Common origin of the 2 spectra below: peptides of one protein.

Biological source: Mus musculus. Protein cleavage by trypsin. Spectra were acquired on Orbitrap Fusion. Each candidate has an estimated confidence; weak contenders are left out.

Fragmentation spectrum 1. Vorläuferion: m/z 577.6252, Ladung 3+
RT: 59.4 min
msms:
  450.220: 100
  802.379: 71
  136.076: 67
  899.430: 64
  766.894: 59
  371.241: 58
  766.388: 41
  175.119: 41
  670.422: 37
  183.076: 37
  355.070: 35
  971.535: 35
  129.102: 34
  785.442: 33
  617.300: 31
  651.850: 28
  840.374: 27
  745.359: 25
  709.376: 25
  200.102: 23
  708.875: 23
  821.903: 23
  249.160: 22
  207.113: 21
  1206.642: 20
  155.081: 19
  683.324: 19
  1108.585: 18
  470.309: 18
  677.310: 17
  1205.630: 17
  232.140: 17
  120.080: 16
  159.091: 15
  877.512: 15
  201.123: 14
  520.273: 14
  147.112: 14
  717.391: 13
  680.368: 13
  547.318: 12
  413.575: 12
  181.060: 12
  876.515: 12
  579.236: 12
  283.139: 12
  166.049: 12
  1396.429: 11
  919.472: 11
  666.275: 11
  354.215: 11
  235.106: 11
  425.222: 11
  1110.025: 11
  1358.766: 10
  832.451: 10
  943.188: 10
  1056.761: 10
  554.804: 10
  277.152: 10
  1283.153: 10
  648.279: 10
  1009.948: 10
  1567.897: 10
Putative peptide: AQDGGPPHWDSLVPVR [99%]
Fragment annotation:
175.119 y1 +R
371.241 y3 +PV
470.309 y4 +V
670.422 y6 +SL
785.442 y7 +D
971.535 y8 +W
1108.585 y9 +H
554.804 y9++
1205.630 y10 +P
651.850 y11++ +P
680.368 y12++ +G
708.875 y13++ +G
766.388 y14++ +D
200.102 b2 +AQ
354.215 y3-NH3
821.903 y15-NH3++
183.076 b2-NH3
159.091 imm(W)
709.376 y13++ isotope
766.894 y14++ isotope
1206.642 y10 isotope

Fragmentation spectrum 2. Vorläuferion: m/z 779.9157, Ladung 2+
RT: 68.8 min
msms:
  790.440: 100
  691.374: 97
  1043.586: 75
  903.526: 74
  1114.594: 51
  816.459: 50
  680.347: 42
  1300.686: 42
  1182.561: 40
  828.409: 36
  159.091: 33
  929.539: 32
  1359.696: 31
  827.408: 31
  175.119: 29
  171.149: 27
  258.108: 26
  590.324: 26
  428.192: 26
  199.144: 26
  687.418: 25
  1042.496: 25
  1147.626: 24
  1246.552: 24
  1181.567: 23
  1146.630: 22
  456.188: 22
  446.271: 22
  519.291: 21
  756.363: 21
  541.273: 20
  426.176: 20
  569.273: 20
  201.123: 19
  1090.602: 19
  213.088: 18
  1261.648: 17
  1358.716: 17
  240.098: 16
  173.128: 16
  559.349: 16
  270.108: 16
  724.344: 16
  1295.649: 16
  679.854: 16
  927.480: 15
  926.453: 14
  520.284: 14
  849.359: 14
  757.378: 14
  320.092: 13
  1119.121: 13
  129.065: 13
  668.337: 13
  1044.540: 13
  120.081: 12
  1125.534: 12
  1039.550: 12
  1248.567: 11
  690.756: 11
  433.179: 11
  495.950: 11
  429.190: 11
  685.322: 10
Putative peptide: VTPDGWLVTAGSLSR [99%]
Fragment annotation:
175.119 y1 +R
519.291 y5
590.324 y6 +A
691.374 y7 +T
790.440 y8 +V
903.526 y9 +L
1146.630 y11 +GW
1261.648 y12 +D
1358.716 y13 +P
679.854 y13++
201.123 b2 +VT
173.128 a2
270.108 PDG internal
456.188 PDGW internal
569.273 PDGWL internal
668.337 PDGWLV internal
159.091 imm(W)
1147.626 y11 isotope
Likely also present: EQWANLEQLSAIR (2+, m/z 779.40): b2 258.108, y4 446.271, y6 687.418, y7 816.459, y8 929.539, y9 1043.586

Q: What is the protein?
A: Protocadherin Fat 2 (Fat2, Q5F226).